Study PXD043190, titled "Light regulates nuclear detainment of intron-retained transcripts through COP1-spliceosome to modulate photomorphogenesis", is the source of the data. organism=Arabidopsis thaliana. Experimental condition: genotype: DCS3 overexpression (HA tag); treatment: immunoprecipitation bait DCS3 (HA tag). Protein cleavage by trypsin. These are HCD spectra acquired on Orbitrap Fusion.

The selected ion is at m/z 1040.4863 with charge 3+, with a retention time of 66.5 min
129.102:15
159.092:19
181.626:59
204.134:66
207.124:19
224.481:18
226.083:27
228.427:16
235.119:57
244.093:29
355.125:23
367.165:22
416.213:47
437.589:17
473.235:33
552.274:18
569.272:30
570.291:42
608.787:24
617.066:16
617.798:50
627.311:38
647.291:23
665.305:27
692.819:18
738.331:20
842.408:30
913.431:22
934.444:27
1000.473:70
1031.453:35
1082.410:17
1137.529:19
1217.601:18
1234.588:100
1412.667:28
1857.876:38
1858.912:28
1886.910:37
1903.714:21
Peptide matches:
- ENETALSGPRPMEWSTVPHSASQGPGPN(+0.98)GK, probable
Modified residues: deamidation on N28 | Calculated mass: 3118.4414 Da | Precursor error: -1.4 ppm | Explained intensity: 68% | Cleavages seen: 12 of 29 | Taxon: Arabidopsis thaliana | Observed mass: 3118.437 Da
Fragment annotation: 129.102 y1-H2O, 159.092 imm W, 204.134 y2, 207.124 int PH-CO, 226.083 b2-H2O, 235.119 int PH, 244.093 b2, 355.125 b3-H2O, 367.165 int PGPN(+0.98), 416.213 y4, 473.235 y5, 569.272 y12²⁺, 570.291 y6, 608.787 y13-H2O²⁺, 617.798 y13²⁺, 627.311 y7, 738.331 y8-NH3, 842.408 y9, 913.431 y10, 934.444 b17-H2O²⁺, 1000.473 y11, 1137.529 y12, 1234.588 y13, 1412.667 b13